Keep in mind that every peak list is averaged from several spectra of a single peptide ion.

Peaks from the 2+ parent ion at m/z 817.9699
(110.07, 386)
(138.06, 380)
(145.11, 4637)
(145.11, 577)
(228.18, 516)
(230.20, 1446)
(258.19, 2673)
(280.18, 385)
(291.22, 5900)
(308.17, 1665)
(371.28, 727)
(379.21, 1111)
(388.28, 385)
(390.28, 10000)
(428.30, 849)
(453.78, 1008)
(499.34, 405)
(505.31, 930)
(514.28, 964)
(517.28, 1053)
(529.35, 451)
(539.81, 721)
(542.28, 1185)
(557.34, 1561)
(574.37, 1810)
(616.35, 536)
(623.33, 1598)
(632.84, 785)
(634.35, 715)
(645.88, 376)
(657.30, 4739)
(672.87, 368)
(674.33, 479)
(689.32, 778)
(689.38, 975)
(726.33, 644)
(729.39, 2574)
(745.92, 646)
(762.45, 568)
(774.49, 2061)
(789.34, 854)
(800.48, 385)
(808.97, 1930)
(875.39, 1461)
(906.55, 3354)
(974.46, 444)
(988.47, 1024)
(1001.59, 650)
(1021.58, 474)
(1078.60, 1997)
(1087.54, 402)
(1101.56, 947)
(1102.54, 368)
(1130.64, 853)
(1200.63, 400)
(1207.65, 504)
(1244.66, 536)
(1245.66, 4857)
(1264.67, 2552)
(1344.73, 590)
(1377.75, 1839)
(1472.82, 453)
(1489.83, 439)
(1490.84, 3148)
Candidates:
#1 [iTRAQ4plex]-LLGEGDK[iTRAQ4plex]EDVK[iTRAQ4plex]	0.99
Elemental formula: C63[13C]9H123N16[15N]3O23
Matched intensity: 66%
Backbone bonds with an ion: 10 of 10
Order not fixed by the main ion series: none
Peak labels: 145.11 tag ion, 230.20 a1, 258.19 b1, 291.22 y1, 371.28 b2, 390.28 y2, 428.30 b3, 453.78 y5^2, 505.31 y3, 517.28 int DK[iTRAQ4plex]E, 529.35 a4, 539.81 y7^2, 557.34 b4, 616.35 y4-18, 623.33 b9^2, 632.84 y9^2, 634.35 y4, 672.87 b10^2, 689.38 y10^2, 729.39 b6, 808.97 prec-18^2, 906.55 y5, 1001.59 b7, 1021.58 y6, 1078.60 y7, 1130.64 b8, 1207.65 y8, 1245.66 b9, 1264.67 y9, 1344.73 b10, 1377.75 y10

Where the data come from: The sample material stems from Plasmodium falciparum. Fragmentation mode: HCD.